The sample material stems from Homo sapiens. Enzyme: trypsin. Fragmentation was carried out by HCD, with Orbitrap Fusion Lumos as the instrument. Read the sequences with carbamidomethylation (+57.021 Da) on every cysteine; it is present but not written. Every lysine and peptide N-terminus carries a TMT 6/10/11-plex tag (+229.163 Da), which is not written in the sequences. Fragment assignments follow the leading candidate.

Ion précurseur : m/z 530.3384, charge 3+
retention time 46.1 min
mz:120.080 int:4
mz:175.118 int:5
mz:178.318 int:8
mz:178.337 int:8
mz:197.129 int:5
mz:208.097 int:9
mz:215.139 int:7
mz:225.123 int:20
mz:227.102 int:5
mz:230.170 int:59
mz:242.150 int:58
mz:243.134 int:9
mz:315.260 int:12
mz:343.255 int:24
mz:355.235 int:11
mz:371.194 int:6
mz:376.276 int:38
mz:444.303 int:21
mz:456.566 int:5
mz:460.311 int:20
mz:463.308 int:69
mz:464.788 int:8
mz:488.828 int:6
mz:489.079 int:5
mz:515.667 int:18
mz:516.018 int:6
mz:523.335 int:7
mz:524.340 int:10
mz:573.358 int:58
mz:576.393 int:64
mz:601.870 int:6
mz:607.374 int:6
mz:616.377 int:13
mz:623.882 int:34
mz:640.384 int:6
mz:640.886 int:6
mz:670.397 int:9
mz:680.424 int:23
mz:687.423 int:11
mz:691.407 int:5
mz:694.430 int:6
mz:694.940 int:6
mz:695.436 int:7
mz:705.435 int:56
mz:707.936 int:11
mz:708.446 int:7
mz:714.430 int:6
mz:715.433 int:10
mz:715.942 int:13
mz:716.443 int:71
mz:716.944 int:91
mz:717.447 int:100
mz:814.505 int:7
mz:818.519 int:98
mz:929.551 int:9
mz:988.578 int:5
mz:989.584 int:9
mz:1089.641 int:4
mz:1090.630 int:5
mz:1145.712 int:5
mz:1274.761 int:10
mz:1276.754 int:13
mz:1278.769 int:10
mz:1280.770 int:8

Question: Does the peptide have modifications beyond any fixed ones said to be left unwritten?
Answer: No reportable modification.

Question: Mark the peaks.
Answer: y1 376.276, y3(2+) 460.311, y5 1145.712, y5(2+) 573.358, y6(2+) 623.882, b1 343.255, b2 444.303, b4 670.397, b6(2+) 607.374, a1 315.260, parent-18(3+) 524.340, whole tag 230.170

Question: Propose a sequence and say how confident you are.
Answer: LTPEWKK
Estimated confidence: firm, 98%

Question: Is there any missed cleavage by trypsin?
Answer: The number of missed sites is 1: after K6.

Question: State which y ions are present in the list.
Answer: y1, y3, y5 and y6.

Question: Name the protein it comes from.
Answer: Protein disulfide-isomerase A6 (PDIA6, Q15084), residues 61 to 67.